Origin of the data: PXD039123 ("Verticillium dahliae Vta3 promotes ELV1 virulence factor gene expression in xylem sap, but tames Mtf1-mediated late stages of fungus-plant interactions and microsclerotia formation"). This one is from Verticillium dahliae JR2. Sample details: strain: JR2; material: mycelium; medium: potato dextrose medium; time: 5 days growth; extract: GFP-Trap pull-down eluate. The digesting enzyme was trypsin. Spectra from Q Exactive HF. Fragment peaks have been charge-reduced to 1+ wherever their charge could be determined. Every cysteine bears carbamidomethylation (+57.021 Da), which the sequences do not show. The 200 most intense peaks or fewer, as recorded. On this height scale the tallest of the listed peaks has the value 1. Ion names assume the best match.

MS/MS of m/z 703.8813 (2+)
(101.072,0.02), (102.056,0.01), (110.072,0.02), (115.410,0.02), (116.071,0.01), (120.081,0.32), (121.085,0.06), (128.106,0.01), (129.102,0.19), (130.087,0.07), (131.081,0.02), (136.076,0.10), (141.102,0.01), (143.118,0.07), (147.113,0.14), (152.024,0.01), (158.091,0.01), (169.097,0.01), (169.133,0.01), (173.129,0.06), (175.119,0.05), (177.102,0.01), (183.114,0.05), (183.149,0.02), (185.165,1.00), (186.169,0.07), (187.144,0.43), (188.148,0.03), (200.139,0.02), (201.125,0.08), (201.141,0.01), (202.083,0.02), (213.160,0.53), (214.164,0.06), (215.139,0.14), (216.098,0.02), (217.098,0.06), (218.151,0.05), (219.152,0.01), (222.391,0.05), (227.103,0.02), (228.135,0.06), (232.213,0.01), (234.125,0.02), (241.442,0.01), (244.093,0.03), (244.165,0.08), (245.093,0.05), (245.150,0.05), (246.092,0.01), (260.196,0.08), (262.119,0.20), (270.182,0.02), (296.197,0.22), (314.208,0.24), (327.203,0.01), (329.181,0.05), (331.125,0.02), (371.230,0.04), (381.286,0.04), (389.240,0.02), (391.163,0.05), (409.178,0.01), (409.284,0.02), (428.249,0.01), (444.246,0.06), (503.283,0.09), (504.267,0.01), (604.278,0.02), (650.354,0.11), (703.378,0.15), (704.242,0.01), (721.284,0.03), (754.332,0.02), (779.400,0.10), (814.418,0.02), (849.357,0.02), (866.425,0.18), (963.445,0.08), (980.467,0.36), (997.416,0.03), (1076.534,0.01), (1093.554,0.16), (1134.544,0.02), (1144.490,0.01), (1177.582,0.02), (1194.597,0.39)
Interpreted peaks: 147.113: y1, 260.196: y2, 389.240: y3, 503.283: y4, 650.354: y5, 779.400: y6, 866.425: y7, 980.467: y8, 1093.554: y9, 1194.597: y10, 213.160: b2, 314.208: b3, 129.102: y1-H2O, 130.087: y1-NH3, 371.230: y3-H2O, 963.445: y8-NH3, 1076.534: y9-NH3, 1177.582: y10-NH3, 296.197: b3-H2O, 409.284: b4-H2O, 185.165: a2, 173.129: VT-CO internal, 183.114: VT-H2O internal, 187.144: TL-CO internal, 200.139: LN-CO internal, 201.125: VT internal, 202.083: NS internal, 215.139: TL internal, 216.098: NE-CO internal, 228.135: LN internal, 234.125: FN-CO internal, 244.093: NE internal, 262.119: FN internal, 329.181: TLN internal, 331.125: NSE internal, 391.163: EFN internal, 428.249: VTLN internal, 102.056: E immonium, 120.081: F immonium, 121.085: F immonium isotope, 186.169: a2 isotope, 188.148: TL-CO internal isotope, 214.164: b2 isotope
Proposed peptide: IVTLNSEFNELK
Probability correct: 99%
Modified residues: none; Monoisotopic mass: 1405.7453 Da; Mass error: +2.0 ppm; Bonds covered: 10 of 11; From protein: Eukaryotic translation initiation factor 2 subunit gamma (BJF96_g4736, A0A2J8CYL5); Residues: 359-370; Order taken from the database: I1-V2